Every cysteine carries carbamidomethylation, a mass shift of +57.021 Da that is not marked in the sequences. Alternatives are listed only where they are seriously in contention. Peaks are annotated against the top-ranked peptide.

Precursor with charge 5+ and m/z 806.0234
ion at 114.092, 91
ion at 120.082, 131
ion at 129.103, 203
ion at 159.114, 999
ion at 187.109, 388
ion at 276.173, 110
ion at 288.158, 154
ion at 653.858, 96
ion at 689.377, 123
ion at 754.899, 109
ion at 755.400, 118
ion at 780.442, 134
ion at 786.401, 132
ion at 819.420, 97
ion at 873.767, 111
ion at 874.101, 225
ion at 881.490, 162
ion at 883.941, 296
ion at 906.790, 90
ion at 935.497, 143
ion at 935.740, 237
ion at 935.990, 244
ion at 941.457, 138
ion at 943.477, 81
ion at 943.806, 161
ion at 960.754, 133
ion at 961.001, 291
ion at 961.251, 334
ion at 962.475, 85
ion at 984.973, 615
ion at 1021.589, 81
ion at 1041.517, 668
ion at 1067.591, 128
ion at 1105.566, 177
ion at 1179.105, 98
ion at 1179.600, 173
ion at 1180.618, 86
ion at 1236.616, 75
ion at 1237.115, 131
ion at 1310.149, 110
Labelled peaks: 653.858 (y10++); 689.377 (y11++); 754.899 (y12++); 819.420 (y13++); 883.941 (y14++); 941.457 (y15++); 984.973 (y16++); 1041.517 (y17++); 1105.566 (y18++); 1179.105 (y19++); 786.401 (y19+++); 1236.616 (y20++); 1310.149 (y21++); 873.767 (y21+++); 906.790 (y22+++); 187.109 (b2); 288.158 (b3); 1067.591 (b10); 962.475 (y7-NH3); 159.114 (a2); 276.173 (FK internal); 120.082 (immonium F); 755.400 (y12++ isotope); 874.101 (y21+++ isotope); 1179.600 (y19++ isotope); 1237.115 (y20++ isotope)
Proposed sequence: SVTPARIVENIQVFDFKLSDEEMATILSFNRNWR
Probability correct: 90%
Protein: Aldo-keto reductase family 1 member B10 (AKR1B10, O60218)
Residues: 264-297
Order taken from the database: S1-V2, P4-N10, I11-Q12, T25-R34

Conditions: Sample species: Homo sapiens. The proteins were cleaved with trypsin. Frag. method: HCD.